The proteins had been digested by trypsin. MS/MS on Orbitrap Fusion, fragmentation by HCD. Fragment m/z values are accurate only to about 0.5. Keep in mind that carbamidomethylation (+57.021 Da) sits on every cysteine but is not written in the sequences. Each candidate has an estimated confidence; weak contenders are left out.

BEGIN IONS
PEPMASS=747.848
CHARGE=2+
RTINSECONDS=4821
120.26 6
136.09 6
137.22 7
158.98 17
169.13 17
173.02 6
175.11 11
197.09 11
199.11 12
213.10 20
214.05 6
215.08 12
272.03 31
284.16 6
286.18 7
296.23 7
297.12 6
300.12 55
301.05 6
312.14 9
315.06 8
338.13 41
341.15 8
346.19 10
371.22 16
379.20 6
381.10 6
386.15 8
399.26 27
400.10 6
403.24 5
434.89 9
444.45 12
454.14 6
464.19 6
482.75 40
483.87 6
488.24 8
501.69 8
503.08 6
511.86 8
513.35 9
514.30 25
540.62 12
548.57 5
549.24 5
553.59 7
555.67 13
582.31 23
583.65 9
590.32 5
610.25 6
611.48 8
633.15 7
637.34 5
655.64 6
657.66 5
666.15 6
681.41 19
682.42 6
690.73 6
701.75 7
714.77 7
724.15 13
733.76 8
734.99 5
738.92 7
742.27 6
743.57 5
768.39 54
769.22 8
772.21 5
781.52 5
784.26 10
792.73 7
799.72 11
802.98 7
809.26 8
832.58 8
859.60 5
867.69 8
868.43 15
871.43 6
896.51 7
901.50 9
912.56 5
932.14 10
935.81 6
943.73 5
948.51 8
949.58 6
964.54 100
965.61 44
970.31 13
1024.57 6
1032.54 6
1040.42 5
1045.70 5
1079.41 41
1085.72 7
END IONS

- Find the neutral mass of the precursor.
  The m/z less the proton mass (1.00728), all multiplied by 2, is 1493.681 Da.

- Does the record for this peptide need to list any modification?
  No, nothing to report.

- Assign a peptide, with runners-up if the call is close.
  CGVVDPVSVEDYR (near certain, 99%)

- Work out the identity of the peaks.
  immonium Y = 136.09, y1 = 175.11, y2 = 338.13, b4-NH3 = 399.26, b4-NH3 13C = 400.10, y8++ = 482.75, b5-H2O = 513.35, y9++ = 540.62, y4 = 582.31, b6-H2O = 610.25, y5 = 681.41, y5 13C = 682.42, y6 = 768.39, y6 13C = 769.22, y8 = 964.54, y8 13C = 965.61, b10-H2O = 1024.57, y9 = 1079.41

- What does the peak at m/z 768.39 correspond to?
  m/z 768.39 represents y6, namely the last 6 residues (SVEDYR), charge 1+.

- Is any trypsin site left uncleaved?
  None present.

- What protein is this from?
  Formate dehydrogenase (KEC54_25360, A0AAX3WHX1), residues 110 to 122 (shared; other genes: 2).